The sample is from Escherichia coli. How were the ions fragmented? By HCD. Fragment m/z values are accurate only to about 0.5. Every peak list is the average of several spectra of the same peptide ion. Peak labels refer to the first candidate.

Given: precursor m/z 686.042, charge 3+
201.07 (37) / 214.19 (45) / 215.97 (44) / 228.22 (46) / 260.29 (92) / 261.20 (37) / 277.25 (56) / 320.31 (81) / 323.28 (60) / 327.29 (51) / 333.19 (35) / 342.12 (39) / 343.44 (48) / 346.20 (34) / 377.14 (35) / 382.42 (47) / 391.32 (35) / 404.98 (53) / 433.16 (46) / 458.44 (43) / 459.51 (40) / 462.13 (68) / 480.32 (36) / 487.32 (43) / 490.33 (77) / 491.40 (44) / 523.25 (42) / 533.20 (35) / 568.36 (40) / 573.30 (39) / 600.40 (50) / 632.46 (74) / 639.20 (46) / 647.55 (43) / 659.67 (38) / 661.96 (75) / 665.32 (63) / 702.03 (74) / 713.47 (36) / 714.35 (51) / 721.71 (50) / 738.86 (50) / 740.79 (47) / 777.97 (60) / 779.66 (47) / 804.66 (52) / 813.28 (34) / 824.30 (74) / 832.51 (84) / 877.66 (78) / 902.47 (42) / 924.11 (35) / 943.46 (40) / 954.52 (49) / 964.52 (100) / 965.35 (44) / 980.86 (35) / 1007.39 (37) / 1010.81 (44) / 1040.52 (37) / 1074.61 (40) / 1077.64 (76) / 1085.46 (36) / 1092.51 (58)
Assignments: y8 (964.52) | y2 (260.29) | b7 (832.51) | y7 (877.66) | b4 or b8(2+) (490.33) | y9 (1077.64) | b9 (1092.51) | b2 (277.25) | y6 (714.35) | y5 (600.40) | y8 13C (965.35) | y4 (487.32) | b3 (391.32)
Candidate: YLNVLNDFLSYNINIIK (very high)
Theoretical neutral mass: 2055.1041 Da | From protein: Lipopolysaccharide core heptose(II) kinase WaaY (waaY, P27240) | Protein positions: 21-37 | Protein's organism: Escherichia coli | Residues the ladder does not order: Y1-L2, V4-D7, N14-I15, I16-K17